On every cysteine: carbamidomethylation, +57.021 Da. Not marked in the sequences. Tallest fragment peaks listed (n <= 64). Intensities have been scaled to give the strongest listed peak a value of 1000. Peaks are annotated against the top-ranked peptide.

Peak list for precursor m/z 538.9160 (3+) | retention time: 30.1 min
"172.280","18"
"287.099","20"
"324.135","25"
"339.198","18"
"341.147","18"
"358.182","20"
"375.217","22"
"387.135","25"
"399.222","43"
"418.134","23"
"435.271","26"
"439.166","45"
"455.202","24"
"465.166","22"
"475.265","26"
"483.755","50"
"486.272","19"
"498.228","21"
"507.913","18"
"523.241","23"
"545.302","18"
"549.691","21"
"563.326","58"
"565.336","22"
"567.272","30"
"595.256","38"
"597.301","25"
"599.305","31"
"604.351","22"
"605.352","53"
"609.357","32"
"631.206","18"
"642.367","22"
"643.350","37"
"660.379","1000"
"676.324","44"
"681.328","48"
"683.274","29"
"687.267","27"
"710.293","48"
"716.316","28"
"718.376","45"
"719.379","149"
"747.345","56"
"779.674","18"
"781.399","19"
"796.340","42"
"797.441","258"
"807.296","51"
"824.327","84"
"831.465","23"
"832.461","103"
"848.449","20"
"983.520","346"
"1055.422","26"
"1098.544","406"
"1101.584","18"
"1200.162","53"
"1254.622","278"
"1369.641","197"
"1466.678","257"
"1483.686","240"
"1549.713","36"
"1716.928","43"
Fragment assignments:
435.271  y3
563.326  y4
660.379  y5
797.441  y6
399.222  y6²⁺
983.520  y7
1098.544  y8
599.305  y9²⁺
1254.622  y10
1369.641  y11
1483.686  y12
418.134  b4
643.350  y5-NH3
483.755  y7-NH3²⁺
676.324  y11-H2O²⁺
1466.678  y12-NH3
287.099  NDG internal
339.198  PQL internal
439.166  DWH internal
First choice: MNDGVDWHPQLFR
Reliability: very high
PTMs: none | Theoretical neutral mass: 1613.7409 Da | Precursor mass error: -9.1 ppm | Share of listed intensity explained: 69% | Cleavages seen: 10 of 12 | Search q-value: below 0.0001 | Source protein: Oxysterol-binding protein (PDIGIT_LOCUS7791, A0A9W4UF04) | Species: Periconia digitata | Neutral mass: 1613.726 Da | Order not shown by the fragments: L11-R13

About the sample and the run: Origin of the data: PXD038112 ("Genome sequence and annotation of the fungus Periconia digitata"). The sample analysed here came from Periconia digitata. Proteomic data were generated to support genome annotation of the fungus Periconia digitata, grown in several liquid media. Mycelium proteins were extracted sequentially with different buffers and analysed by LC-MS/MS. The sample: strain: Y3 (CNCM I-4278); material: mycelium. The proteins were cleaved with trypsin. Instrument | timsTOF Pro.